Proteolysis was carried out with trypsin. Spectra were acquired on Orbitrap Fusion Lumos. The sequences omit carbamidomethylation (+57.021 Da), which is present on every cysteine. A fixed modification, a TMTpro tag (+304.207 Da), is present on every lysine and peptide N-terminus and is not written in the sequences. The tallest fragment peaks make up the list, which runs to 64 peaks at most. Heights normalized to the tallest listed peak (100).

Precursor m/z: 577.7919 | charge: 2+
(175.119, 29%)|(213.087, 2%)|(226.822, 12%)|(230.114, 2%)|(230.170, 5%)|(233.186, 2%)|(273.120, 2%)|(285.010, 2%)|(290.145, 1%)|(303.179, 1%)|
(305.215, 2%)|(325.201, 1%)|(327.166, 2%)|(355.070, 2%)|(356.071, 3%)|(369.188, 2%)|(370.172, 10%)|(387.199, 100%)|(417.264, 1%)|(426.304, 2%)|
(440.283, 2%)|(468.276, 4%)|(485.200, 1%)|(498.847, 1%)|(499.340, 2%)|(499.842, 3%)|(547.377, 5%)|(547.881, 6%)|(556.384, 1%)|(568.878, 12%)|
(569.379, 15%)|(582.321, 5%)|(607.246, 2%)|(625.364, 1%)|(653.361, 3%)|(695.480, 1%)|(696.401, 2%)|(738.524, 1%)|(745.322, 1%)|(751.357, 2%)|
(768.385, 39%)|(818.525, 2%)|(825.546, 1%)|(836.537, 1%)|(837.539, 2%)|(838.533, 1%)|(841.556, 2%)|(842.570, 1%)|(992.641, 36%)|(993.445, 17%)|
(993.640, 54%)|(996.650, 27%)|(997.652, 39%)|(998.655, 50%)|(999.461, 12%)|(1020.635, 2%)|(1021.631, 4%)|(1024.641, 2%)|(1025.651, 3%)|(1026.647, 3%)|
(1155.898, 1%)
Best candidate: YNADPDR (98%)
Modifications: only the fixed ones; Elemental formula: C43[13C]7H76N12[15N]2O17; Theoretical neutral mass: 1153.5688 Da; Share of listed intensity explained: 37%; Residues the ladder does not order: none
Labelled peaks:
y1+: 175.119
y2-NH3+: 273.120
y2+: 290.145
cleaved tag: 305.215
y3-H2O+: 369.188
y3-NH3+: 370.172
y3+: 387.199
a1+: 440.283
b1+: 468.276
y4-NH3+: 485.200
b2+: 582.321
a3+: 625.364
b3+: 653.361
b4-NH3+: 751.357
b4+: 768.385